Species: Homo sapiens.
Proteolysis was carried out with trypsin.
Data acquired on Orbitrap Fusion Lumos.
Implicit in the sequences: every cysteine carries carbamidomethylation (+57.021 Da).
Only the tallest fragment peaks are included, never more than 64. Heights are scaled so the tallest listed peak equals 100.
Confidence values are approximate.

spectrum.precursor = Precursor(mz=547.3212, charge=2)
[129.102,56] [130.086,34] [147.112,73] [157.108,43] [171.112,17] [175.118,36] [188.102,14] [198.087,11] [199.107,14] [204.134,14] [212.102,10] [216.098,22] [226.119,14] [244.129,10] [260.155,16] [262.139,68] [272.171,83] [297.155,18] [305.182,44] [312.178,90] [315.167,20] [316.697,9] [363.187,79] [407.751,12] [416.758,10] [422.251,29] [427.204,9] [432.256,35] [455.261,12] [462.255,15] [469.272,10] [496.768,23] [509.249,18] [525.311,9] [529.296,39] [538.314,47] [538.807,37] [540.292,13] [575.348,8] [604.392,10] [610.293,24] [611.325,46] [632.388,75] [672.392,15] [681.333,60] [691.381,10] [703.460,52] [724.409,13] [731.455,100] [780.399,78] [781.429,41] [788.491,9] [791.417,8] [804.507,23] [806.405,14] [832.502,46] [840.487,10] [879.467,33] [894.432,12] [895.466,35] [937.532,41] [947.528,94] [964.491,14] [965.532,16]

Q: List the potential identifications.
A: RPPAPLVTDK, 0.99

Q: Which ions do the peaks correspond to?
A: 129.102 is y1-H2O; 130.086 is y1-NH3; 147.112 is y1; 244.129 is y2-H2O; 260.155 is b5++; 262.139 is y2; 316.697 is b6++; 363.187 is y3; 407.751 is b8-H2O++; 416.758 is b8++; 422.251 is b4; 462.255 is y4; 469.272 is y9++; 538.314 is precursor-H2O++; 538.807 is precursor-NH3++; 604.392 is a6; 632.388 is b6; 672.392 is y6; 703.460 is a7; 731.455 is b7; 804.507 is a8; 832.502 is b8; 840.487 is y8; 937.532 is y9; 947.528 is b9
Probably co-isolated: NTVVATGGYGR, 2+, precursor 547.78. Ions: 175.118 is y1; 216.098 is b2; 315.167 is b3; 509.249 is y5; 610.293 is y6; 681.333 is y7; 780.399 is y8; 879.467 is y9